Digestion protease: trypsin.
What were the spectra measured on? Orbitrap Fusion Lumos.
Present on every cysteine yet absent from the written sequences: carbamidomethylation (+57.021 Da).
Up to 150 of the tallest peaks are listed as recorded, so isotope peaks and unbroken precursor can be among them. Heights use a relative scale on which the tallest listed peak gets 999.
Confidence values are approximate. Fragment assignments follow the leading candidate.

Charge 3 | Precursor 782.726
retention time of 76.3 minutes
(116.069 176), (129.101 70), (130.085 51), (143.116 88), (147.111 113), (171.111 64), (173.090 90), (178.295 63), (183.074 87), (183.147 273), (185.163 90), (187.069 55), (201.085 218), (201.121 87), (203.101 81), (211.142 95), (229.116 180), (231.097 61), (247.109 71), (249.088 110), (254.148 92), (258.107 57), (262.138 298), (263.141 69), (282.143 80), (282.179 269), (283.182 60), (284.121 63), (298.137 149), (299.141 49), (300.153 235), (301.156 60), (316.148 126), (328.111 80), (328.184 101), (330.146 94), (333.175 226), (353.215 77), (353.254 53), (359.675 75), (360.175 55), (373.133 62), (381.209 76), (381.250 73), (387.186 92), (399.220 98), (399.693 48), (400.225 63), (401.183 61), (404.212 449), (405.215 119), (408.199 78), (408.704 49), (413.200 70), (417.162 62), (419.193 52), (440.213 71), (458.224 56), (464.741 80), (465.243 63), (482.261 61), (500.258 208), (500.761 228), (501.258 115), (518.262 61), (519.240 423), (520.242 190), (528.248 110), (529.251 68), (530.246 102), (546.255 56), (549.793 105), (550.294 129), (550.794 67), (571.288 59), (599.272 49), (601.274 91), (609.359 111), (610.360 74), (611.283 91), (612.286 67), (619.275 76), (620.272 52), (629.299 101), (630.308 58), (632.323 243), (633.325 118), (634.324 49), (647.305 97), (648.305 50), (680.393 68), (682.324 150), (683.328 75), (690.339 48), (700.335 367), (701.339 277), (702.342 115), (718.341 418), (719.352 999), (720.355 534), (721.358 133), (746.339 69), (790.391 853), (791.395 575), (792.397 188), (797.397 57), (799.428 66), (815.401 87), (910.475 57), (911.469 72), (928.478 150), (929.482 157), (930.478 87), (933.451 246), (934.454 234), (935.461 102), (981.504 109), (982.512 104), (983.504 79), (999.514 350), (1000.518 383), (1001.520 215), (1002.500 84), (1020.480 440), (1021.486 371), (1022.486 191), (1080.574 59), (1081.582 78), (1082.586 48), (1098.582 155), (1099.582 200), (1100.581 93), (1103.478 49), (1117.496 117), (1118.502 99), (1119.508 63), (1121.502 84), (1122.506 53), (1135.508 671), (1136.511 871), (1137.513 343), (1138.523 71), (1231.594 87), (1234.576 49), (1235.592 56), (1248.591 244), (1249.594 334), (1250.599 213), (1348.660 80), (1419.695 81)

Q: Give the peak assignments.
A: {"129.101": "y1-H2O", "130.085": "y1-NH3", "143.116": "internal AV-CO", "147.111": "y1", "171.111": "internal AV", "173.090": "a2", "183.074": "b2-H2O", "183.147": "internal PI-CO", "187.069": "internal DA", "201.085": "b2", "201.121": "internal SL", "203.101": "internal SE[+14.0157]-CO", "211.142": "internal PI", "229.116": "internal LD", "231.097": "internal SE[+14.0157]", "247.109": "internal VM[+15.9949]", "249.088": "internal M[+15.9949]T", "258.107": "internal DAA", "262.138": "y2", "263.141": "y2 isotope", "282.143": "b3-H2O", "282.179": "internal API", "283.182": "internal API isotope", "300.153": "b3", "301.156": "b3 isotope", "316.148": "y3-NH3", "328.184": "internal VLD", "333.175": "y3", "353.215": "internal APIA", "373.133": "internal DAAD", "381.209": "b4-H2O", "381.250": "internal PIAV", "387.186": "y4-NH3", "399.220": "b4", "404.212": "y4", "405.215": "y4 isotope", "417.162": "internal DSE[+14.0157]A", "419.193": "internal VM[+15.9949]TA", "458.224": "y9-H2O++", "482.261": "b5-CH4SO", "518.262": "a5", "519.240": "y5", "520.242": "y5 isotope", "528.248": "b5-H2O", "529.251": "b5-H2O isotope", "546.255": "b5", "609.359": "internal PIAVLD", "610.360": "internal PIAVLD isotope", "629.299": "b6-H2O", "630.308": "b6-H2O isotope", "632.323": "y6", "633.325": "y6 isotope", "634.324": "y6 2nd isotope", "647.305": "b6", "648.305": "b6 isotope", "700.335": "b7-H2O", "701.339": "b7-H2O isotope", "702.342": "b7-H2O 2nd isotope", "718.341": "b7", "719.352": "y7", "720.355": "y7 isotope", "721.358": "y7 2nd isotope", "790.391": "y8", "791.395": "y8 isotope", "792.397": "y8 2nd isotope", "815.401": "b8", "910.475": "b9-H2O", "928.478": "b9", "929.482": "b9 isotope", "930.478": "b9 2nd isotope", "933.451": "y9", "934.454": "y9 isotope", "935.461": "y9 2nd isotope", "981.504": "b10-H2O", "982.512": "b10-H2O isotope", "999.514": "b10", "1000.518": "b10 isotope", "1001.520": "b10 2nd isotope", "1020.480": "y10", "1021.486": "y10 isotope", "1022.486": "y10 2nd isotope", "1080.574": "b11-H2O", "1081.582": "b11-H2O isotope", "1082.586": "b11-H2O 2nd isotope", "1098.582": "b11", "1099.582": "b11 isotope", "1100.581": "b11 2nd isotope", "1117.496": "y11-H2O", "1118.502": "y11-H2O isotope", "1119.508": "y11-H2O 2nd isotope", "1135.508": "y11", "1136.511": "y11 isotope", "1137.513": "y11 2nd isotope", "1138.523": "y11 3rd isotope", "1248.591": "y12", "1249.594": "y12 isotope", "1250.599": "y12 2nd isotope"}

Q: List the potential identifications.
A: EAVVM[+15.9949]TAPIAVLDSE[+14.0157]ASLDAADK
Estimated confidence: 90%
Runners-up: none close

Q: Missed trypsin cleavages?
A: Zero missed sites.